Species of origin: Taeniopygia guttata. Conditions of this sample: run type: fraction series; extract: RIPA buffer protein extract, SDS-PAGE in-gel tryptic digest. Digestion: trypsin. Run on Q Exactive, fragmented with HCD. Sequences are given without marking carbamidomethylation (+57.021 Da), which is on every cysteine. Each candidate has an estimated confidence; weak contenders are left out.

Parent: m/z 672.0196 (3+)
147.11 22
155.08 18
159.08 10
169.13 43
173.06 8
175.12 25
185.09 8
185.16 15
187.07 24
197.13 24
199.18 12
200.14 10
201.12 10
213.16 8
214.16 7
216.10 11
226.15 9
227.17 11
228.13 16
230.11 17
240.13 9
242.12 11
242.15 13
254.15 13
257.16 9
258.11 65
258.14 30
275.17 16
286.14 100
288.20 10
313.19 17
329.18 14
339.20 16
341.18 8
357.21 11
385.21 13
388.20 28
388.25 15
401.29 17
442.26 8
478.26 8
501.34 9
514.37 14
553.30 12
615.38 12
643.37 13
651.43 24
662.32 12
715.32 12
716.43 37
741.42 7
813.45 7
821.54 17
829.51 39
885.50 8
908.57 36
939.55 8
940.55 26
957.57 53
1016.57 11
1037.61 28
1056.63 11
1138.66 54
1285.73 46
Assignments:
m/z 175.12: y1 +R
m/z 288.20: y2 +L
m/z 401.29: y3 +I
m/z 514.37: y4 +I
m/z 651.43: y5 +H
m/z 821.54: y7 +GI
m/z 908.57: y8 +S
m/z 1037.61: y9 +E
m/z 1138.66: y10 +T
m/z 1285.73: y11 +F
m/z 643.37: y11^2
m/z 741.42: y13^2 +PV
m/z 813.45: y15^2 +SG
m/z 258.11: b3 +AGE
m/z 230.11: a3
m/z 240.13: internal-SGI-H2O
m/z 254.15: internal-GPV
m/z 258.14: internal-SGI
m/z 341.18: internal-SGPV
Peptide call: AGEMSGPVFTESGIHIILR
Reliability: almost certain
Modified residues: none
Molecular formula: C89H144N24O27S
Theoretical neutral mass: 2013.0353 Da
Error: +0.8 ppm
Matched intensity: 36%
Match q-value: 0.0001
Protein match: Peptidyl-prolyl cis-trans isomerase (PIN1, A0A674HLE5)
Organism: Taeniopygia guttata
Neutral mass: 2013.037 Da
Residues whose order the peaks leave open: A1-E3, S5-G6, P7-V8, G13-I14